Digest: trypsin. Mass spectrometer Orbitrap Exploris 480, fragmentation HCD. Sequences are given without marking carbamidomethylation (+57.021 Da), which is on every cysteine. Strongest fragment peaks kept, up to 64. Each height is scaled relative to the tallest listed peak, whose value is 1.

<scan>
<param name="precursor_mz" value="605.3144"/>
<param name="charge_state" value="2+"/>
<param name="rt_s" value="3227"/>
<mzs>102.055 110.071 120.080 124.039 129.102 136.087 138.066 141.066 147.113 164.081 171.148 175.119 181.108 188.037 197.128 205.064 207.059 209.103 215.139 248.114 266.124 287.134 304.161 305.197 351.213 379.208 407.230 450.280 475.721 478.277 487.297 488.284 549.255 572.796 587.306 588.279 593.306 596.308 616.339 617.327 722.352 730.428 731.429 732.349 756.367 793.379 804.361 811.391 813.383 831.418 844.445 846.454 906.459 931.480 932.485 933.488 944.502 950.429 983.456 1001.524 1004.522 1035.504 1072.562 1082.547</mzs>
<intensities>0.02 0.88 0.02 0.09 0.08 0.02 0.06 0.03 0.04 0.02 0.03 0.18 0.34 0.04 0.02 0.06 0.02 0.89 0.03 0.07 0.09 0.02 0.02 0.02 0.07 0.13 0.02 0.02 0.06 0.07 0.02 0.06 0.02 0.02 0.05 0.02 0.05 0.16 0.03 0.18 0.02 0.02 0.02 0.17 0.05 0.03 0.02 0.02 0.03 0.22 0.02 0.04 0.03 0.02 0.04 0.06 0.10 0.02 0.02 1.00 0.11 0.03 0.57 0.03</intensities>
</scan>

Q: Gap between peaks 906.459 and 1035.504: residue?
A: A difference of 129.045 is observed; it matches glutamate (E), residue mass 129.043.

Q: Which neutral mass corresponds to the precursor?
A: 1208.614 Da. Working: subtract the proton mass 1.00728 from the m/z, then multiply by 2.

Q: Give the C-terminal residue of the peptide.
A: R, that is, arginine.

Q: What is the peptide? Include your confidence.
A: HAGLVDEAIER 0.99

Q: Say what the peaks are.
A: y9 (1001.524), b2 (209.103), imm. H (110.071), y10 (1072.562), a2 (181.108), y7 (831.418), y5 (617.327), y1 (175.119), y6 (732.349), prec-H2O++ (596.308), b4 (379.208), y8 (944.502), b3 (266.124), b5 (478.277), b3-H2O (248.114), a4 (351.213), y4 (488.284), b6 (593.306), b10 (1035.504), b9 (906.459), b8 (793.379), b7 (722.352), imm. E (102.055), a5 (450.280), y2-NH3 (287.134), y2 (304.161)
Apparently also in the isolation window: GM(+15.99)ASDIEIQAR/2 at m/z 603.79, with b2 (205.064), y4 (487.297), y5 (616.339), y7 (844.445), y8 (931.480)